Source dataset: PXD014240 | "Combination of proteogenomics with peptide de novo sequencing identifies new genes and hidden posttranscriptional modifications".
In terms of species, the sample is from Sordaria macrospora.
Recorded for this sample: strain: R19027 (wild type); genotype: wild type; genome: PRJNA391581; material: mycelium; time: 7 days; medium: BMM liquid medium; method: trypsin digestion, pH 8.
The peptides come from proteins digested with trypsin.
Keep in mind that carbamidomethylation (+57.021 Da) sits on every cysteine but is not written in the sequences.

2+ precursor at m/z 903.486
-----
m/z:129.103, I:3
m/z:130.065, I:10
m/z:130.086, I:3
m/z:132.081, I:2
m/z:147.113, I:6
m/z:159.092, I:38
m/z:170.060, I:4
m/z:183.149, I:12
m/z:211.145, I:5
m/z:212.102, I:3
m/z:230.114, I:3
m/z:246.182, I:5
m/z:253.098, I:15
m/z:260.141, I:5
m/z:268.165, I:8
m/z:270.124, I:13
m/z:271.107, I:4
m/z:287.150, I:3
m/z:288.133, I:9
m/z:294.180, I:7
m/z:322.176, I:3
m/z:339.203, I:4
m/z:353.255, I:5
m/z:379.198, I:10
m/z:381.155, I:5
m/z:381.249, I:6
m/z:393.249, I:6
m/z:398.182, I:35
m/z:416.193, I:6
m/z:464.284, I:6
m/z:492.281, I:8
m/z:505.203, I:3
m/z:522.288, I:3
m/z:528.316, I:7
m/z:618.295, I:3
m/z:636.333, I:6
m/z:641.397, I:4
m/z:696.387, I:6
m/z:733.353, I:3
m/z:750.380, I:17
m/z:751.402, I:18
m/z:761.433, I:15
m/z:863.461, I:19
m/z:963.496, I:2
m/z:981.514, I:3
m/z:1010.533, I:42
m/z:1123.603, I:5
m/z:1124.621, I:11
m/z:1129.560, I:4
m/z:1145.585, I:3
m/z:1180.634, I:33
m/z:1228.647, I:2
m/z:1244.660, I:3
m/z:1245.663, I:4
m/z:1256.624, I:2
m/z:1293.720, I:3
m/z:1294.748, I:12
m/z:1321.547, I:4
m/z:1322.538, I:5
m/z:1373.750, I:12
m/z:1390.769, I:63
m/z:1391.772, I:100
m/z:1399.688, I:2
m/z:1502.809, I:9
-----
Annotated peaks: 129.103 (y1-H2O), 130.086 (y1-NH3), 147.113 (y1), 159.092 (W immonium), 183.149 (PL-CO internal), 211.145 (PL internal), 212.102 (TQ-H2O internal), 230.114 (TQ internal), 246.182 (y2), 260.141 (a2), 268.165 (PLG internal), 270.124 (b2-H2O), 288.133 (b2), 339.203 (QPL internal), 381.249 (PLGL internal), 393.249 (y3), 398.182 (b3-H2O), 416.193 (b3), 505.203 (NNEF internal), 522.288 (y4), 528.316 (PLGLF internal), 636.333 (y5), 641.397 (PLGLFI internal), 733.353 (y6-NH3), 750.380 (y6), 751.402 (y13-NH3++), 863.461 (y7), 1010.533 (y8), 1123.603 (y9), 1180.634 (y10), 1293.720 (y11), 1373.750 (y12-NH3), 1390.769 (y12), 1391.772 (y12 iso1)
Candidate peptides:
* WTQPLGLFINNEFVK | 99%
Modified residues: none | Molecular formula: C87H128N20O22 | Monoisotopic mass: 1804.9512 Da | Intensity explained: 75% | Cleavages seen: 13 of 14 | Taxon: Sordaria macrospora | Observed mass: 1804.957 Da